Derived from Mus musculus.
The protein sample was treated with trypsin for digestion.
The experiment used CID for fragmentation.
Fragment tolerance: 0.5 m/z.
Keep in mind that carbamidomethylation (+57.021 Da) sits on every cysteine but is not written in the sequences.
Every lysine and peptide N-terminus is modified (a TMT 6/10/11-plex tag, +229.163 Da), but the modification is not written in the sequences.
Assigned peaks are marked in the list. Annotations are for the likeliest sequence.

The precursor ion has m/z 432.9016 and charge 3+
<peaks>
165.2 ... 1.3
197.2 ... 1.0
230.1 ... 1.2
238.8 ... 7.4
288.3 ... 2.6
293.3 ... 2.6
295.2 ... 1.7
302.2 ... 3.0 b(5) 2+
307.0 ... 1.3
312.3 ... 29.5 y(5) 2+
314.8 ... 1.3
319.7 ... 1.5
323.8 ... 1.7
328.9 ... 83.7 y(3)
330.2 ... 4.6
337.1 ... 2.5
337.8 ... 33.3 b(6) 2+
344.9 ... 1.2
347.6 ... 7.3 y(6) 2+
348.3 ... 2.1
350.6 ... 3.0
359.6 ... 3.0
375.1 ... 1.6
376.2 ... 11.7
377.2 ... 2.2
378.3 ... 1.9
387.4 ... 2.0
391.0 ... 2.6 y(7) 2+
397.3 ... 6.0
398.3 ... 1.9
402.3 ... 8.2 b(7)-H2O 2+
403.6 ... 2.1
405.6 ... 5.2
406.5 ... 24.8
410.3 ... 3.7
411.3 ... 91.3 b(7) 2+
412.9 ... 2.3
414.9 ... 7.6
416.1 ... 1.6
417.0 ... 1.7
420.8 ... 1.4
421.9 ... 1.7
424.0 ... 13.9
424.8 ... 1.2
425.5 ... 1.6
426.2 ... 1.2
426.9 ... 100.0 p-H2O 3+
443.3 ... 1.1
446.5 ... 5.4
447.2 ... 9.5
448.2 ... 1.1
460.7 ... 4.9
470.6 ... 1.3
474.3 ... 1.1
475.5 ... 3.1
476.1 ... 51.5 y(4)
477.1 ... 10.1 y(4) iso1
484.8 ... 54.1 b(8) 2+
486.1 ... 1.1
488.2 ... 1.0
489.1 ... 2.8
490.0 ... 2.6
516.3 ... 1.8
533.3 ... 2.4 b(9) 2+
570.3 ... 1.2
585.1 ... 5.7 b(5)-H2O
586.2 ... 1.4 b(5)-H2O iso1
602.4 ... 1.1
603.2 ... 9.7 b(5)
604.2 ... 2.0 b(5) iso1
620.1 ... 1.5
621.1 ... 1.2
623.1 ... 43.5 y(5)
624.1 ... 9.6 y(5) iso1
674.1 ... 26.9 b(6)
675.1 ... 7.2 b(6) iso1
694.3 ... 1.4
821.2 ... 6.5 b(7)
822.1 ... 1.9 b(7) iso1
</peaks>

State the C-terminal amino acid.
It is arginine (R).

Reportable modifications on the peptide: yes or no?
No.

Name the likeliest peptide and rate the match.
1. ASAGSAFFPGR | very high, 99%

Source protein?
Phenylalanine--tRNA ligase beta subunit (Farsb, Q9WUA2), residues 537 to 547.

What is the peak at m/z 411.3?
The ion observed at m/z 411.3 is b(7) 2+. It represents the first 7 residues (ASAGSAF), charge 2+.

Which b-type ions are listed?
b5, b6, b7, b8 and b9.